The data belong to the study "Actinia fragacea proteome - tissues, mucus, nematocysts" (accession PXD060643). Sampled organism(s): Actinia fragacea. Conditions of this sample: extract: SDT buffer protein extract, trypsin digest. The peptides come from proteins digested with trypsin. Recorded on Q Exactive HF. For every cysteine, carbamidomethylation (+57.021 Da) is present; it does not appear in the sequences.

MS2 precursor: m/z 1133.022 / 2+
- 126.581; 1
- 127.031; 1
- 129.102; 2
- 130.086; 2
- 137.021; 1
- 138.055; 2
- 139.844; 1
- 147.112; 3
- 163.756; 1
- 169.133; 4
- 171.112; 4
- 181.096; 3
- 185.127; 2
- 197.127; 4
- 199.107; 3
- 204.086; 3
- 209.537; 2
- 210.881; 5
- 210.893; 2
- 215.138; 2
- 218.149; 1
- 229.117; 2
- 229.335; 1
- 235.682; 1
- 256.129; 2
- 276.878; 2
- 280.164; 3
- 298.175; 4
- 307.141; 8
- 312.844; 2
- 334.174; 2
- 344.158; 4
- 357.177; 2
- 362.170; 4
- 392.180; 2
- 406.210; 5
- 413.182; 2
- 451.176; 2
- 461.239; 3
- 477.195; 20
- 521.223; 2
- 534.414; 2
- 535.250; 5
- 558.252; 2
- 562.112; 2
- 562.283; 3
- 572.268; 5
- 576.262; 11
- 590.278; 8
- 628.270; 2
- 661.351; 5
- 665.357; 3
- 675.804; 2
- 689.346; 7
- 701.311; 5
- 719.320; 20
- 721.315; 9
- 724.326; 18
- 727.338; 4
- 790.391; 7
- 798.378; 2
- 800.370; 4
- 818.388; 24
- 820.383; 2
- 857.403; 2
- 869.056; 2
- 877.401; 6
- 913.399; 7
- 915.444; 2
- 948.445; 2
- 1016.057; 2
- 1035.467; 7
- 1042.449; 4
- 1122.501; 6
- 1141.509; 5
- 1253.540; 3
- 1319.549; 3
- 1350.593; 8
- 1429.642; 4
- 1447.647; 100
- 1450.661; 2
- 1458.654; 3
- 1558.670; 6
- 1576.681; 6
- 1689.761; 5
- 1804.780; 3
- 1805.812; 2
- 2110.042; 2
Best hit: VPTYDLEPPMSSAGVADEVCK - very high, 99%
Calculated monoisotopic mass: 2264.0341 Da; Bond coverage: 18 of 20; Observed mass: 2264.029 Da; Order not shown by the fragments: V1-P2, A16-D17
Fragment matches:
ion	m/z
y14	1447.647
b7	818.388
internal-PTYDLE	719.320
internal-PTYD	477.195
y14++	724.326
b5	576.262
y6	721.315
y13	1350.593
internal-PTYDL	590.278
y2	307.141
a7	790.391
b6	689.346
y10	1035.467
y11	1122.501
y15-H2O	1558.670
y15	1576.681
y8	877.401
a6	661.351
y3	406.210
y4	535.250
y16	1689.761
a2	169.133
y14-H2O	1429.642
internal-PTY-H2O	344.158
internal-VA	171.112
b7-H2O	800.370
b2	197.127
internal-PTY	362.170
b3	298.175
internal-PT-H2O	181.096
y12	1253.540
internal-PT	199.107
y17	1804.780
b4	461.239
b3-H2O	280.164
y1	147.112
b5-H2O	558.252
internal-YDL	392.180
y9	948.445
b8	915.444
y1-H2O	129.102
internal-PPMS	413.182
internal-DL	229.117
internal-YDLE	521.223
y13++	675.804
y7	820.383
y1-NH3	130.086